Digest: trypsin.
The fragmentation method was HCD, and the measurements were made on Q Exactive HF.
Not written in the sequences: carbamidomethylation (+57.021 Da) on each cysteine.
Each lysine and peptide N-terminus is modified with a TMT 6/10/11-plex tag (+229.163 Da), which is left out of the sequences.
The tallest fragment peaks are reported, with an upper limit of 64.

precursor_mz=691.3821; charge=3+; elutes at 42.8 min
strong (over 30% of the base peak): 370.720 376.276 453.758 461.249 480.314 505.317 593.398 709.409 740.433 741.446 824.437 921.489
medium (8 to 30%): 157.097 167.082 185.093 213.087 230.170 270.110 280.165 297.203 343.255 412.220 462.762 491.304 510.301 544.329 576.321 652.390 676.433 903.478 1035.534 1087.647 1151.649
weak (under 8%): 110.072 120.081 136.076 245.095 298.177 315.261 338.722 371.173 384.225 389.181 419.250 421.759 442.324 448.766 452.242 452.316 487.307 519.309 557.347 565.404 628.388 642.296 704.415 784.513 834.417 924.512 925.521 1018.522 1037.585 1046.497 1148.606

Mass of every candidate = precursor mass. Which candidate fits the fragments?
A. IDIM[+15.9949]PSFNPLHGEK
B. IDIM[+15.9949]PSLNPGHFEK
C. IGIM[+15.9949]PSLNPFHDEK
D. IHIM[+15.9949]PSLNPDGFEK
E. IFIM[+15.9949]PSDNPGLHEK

Chosen: D (IHIM[+15.9949]PSLNPDGFEK). For the b and y ions, the match counts are 3 for A, 4 for B, 3 for C, 21 for D and 3 for E.

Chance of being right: 99%
Marked peaks: y1 376.276, y2 505.317, y3 652.390, y4 709.409, y5 824.437, y6 921.489, y6++ 461.249, y7 1035.534, y8 1148.606, b1 343.255, b2 480.314, b3 593.398, b3++ 297.203, b4 740.433, b4++ 370.720, b5++ 419.250, b6 924.512, b6++ 462.762, b7++ 519.309, b8 1151.649, b8++ 576.321, y2-H2O 487.307, y6-H2O 903.478, y6-H2O++ 452.242, b4-CH4SO 676.433, b6-H2O++ 453.758, b7-H2O++ 510.301, b8-CH4SO 1087.647, a1 315.261, a2 452.316, a3 565.404, int. PS-CO 157.097, int. PS-H2O 167.082, int. PS 185.093, int. PD 213.087, int. M[+15.9949]P 245.095, int. PDG 270.110, int. PSL-H2O 280.165, int. PSL 298.177, int. PSLN 412.220, imm. H 110.072, imm. F 120.081, tag ion 230.170